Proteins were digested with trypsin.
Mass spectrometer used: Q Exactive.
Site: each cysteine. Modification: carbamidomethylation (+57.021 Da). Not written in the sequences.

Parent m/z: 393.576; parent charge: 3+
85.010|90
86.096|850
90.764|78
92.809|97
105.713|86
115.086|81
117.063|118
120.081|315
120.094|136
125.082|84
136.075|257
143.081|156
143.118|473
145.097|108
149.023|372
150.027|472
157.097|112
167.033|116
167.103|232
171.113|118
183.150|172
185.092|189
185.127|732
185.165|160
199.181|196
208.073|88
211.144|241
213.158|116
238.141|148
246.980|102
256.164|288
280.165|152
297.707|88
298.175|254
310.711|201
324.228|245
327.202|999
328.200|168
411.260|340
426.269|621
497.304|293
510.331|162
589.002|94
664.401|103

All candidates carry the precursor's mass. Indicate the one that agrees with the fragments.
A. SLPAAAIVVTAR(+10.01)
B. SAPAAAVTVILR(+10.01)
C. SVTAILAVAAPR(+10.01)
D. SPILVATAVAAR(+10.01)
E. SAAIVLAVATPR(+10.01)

Answer: D

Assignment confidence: 99%
Ion assignments: 185.127 y1 +R(+10.01); 256.164 y2 +A; 327.202 y3 +A; 426.269 y4 +V; 497.304 y5 +A; 185.092 b2 +SP; 298.175 b3 +I; 411.260 b4 +L; 510.331 b5 +V; 280.165 b3-18; 664.401 b7-18; 157.097 a2; 115.086 internal AA-28; 143.081 internal AA; 143.118 internal VA-28; 171.113 internal VA; 183.150 internal PI-28; 185.165 internal LV-28; 211.144 internal PI; 213.158 internal LV; 324.228 internal PIL; 86.096 L/I immonium